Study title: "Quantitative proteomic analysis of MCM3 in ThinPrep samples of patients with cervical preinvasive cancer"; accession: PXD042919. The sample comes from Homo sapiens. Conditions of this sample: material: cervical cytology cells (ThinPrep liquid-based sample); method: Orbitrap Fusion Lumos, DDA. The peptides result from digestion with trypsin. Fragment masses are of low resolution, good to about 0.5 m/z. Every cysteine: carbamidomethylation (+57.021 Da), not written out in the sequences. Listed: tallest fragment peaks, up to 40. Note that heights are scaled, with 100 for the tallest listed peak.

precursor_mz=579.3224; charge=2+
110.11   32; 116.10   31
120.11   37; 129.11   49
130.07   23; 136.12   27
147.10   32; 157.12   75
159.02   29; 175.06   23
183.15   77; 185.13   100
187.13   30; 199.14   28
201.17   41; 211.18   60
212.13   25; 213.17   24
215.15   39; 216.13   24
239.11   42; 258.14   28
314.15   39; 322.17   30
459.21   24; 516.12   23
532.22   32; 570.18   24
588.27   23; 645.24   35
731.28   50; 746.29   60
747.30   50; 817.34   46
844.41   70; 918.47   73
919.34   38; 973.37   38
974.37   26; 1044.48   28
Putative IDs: {"LAELE[+14.0157]EALQK": "probable"}
Mods: methylation on E5; Chemical formula: C51H88N12O18; Matched intensity: 37%; Backbone bonds with an ion: 7 of 9; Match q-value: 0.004; Protein: Keratin, type II cytoskeletal 5 (KRT5, P13647); Residues: 432-441
Annotated peaks:
110.11   32 ?; 116.10   31 ?
120.11   37 ?; 129.11   49 y1-H2O
130.07   23 ?; 136.12   27 ?
147.10   32 y1; 157.12   75 a2
159.02   29 ?; 175.06   23 ?
183.15   77 ?; 185.13   100 b2
187.13   30 ?; 199.14   28 ?
201.17   41 ?; 211.18   60 ?
212.13   25 ?; 213.17   24 ?
215.15   39 ?; 216.13   24 ?
239.11   42 ?; 258.14   28 y2-NH3
314.15   39 b3; 322.17   30 ?
459.21   24 y4; 516.12   23 ?
532.22   32 ?; 570.18   24 ?
588.27   23 y5; 645.24   35 ?
731.28   50 y6; 746.29   60 ?
747.30   50 ?; 817.34   46 ?
844.41   70 y7; 918.47   73 ?
919.34   38 ?; 973.37   38 y8
974.37   26 y8 iso1; 1044.48   28 y9